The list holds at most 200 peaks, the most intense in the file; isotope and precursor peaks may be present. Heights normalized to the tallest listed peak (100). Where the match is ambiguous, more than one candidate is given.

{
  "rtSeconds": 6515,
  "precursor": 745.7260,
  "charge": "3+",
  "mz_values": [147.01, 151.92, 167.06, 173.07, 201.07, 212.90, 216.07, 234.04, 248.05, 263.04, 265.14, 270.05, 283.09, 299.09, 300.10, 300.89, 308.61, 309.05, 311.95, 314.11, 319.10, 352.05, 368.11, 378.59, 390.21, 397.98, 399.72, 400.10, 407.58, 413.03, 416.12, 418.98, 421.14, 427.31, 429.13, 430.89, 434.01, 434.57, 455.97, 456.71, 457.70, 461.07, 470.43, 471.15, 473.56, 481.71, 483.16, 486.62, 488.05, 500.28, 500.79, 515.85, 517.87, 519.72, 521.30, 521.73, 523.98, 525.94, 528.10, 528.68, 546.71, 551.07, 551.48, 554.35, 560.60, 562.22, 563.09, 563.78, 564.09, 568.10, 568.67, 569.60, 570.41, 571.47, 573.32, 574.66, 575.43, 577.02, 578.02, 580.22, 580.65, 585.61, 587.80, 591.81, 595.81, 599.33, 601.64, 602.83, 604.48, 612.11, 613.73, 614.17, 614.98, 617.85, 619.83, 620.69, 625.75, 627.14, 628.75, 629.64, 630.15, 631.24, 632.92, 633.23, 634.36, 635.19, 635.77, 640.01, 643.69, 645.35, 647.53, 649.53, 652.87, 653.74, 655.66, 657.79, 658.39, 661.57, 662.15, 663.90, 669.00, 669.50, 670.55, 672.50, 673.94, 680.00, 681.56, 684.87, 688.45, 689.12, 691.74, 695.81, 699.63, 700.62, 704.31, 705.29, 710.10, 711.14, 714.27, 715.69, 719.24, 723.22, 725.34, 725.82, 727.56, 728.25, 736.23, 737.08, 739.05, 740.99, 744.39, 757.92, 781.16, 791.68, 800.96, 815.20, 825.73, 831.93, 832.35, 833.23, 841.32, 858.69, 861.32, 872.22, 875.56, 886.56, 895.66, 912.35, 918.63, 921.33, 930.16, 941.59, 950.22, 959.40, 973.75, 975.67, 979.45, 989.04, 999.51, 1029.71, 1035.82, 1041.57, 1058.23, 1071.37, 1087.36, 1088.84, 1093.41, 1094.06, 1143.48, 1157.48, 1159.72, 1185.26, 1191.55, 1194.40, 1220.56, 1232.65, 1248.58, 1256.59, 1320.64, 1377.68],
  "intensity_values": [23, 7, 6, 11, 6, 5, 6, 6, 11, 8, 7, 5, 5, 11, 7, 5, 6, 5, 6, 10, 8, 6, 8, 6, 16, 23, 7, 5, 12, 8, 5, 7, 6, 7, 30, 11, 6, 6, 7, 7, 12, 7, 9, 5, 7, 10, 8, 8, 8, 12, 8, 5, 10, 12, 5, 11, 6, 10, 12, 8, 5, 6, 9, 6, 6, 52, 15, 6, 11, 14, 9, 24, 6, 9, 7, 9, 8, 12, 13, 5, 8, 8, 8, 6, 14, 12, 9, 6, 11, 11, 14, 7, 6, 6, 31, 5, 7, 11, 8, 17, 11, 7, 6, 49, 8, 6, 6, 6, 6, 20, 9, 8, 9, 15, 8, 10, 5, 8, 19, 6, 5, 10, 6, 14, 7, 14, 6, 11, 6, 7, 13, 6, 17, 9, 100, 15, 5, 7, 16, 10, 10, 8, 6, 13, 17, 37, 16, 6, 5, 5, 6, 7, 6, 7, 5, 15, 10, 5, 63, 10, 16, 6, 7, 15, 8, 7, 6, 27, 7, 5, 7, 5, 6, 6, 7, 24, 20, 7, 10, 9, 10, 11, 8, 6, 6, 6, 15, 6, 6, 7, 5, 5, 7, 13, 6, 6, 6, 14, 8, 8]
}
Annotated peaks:
| m/z | ion |
|---|---|
| 147.01 | y1 +K |
| 248.05 | y2 +T |
| 319.10 | y3 +A |
| 390.21 | y4 +A |
| 562.22 | y6 +AT |
| 633.23 | y7 +A |
| 704.31 | y8 +A |
| 832.35 | y9 +Q |
| 979.45 | y10 +F |
| 1093.41 | y11 +N |
| 662.15 | y13(2+) +ET |
| 173.07 | b2 +AT |
| 429.13 | b4 +KQ |
| 500.28 | b5 +A |
| 599.33 | b6 +V |
| 728.25 | b7 +E |
| 841.32 | b8 +I |
| 912.35 | b9 +A |
| 1256.59 | b12 +ETN |
| 283.09 | b3-H2O |
| 483.16 | b5-NH3 |
| 619.83 | b12-H2O(2+) |
| 563.09 | y6 iso1 |
| 634.36 | y7 iso1 |
| 705.29 | y8 iso1 |
| 833.23 | y9 iso1 |
Candidate: ATKQAVEIAETNFQAAATAATK [0.99]
Mods: none | Calculated monoisotopic mass: 2234.1543 Da | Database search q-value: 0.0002 | Source protein: Phasin (phaP1, Q0KBV4) | Protein positions: 151-172 | Protein's organism: Cupriavidus necator | Measured neutral mass: 2234.156 Da

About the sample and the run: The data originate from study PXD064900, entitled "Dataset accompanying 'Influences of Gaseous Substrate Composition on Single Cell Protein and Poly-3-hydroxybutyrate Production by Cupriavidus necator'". This one is from Cupriavidus necator H16. The protein sample was treated with trypsin for digestion. Run on Orbitrap Fusion Lumos. Fragments were measured at unit resolution, so match them within 0.5 m/z.